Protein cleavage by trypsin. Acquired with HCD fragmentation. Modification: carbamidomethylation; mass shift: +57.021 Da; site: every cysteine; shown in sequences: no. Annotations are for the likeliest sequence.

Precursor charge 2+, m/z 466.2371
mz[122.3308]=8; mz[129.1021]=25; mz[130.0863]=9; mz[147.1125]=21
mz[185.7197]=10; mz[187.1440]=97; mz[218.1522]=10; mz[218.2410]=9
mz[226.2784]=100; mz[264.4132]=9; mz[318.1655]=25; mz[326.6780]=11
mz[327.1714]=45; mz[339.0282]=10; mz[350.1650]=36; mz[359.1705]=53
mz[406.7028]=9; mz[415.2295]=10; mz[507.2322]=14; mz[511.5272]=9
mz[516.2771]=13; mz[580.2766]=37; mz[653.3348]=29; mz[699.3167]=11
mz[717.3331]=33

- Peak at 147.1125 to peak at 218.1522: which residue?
  That is a gap of 71.0397, so it matches alanine (A) (residue mass 71.0371).

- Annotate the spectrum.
  147.1125: y1; 218.1522: y2; 580.2766: y5; 717.3331: y6; 359.1705: y6^2+; 129.1021: y1-H2O; 130.0863: y1-NH3; 415.2295: y4-CH4SO; 516.2771: y5-CH4SO; 653.3348: y6-CH4SO; 699.3167: y6-H2O; 327.1714: y6-CH4SO^2+; 350.1650: y6-H2O^2+; 406.7028: y7-H2O^2+; 187.1440: a2

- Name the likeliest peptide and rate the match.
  {"TIHTNM(+15.99)AK": "98%"}

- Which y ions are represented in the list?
  y1, y2, y5 and y6.